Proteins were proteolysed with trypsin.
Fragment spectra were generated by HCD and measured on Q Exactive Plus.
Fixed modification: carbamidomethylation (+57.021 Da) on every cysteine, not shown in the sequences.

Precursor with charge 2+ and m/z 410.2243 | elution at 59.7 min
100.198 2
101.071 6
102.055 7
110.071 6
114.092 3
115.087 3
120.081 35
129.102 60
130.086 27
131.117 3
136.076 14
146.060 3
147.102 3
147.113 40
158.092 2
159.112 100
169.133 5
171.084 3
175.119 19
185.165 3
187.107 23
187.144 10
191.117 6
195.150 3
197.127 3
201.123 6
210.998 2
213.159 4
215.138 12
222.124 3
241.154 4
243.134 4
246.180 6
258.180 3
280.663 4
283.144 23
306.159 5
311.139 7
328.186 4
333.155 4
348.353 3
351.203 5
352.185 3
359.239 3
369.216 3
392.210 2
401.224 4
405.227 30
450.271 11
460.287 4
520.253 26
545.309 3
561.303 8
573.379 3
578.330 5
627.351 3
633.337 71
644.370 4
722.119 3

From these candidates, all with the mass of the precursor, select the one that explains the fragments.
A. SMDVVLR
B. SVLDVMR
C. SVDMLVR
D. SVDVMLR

Answer: B
The number of matched b and y ions is 1 for A, 6 for B, 3 for C and 3 for D.

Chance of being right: 0.99
Explained peaks:
159.112: a2
633.337: y5
405.227: y3
520.253: y4
187.107: b2
175.119: y1
306.159: y2
213.159: int(VL)
328.186: int(VLD)
185.165: int(VL-CO)
158.092: y1-NH3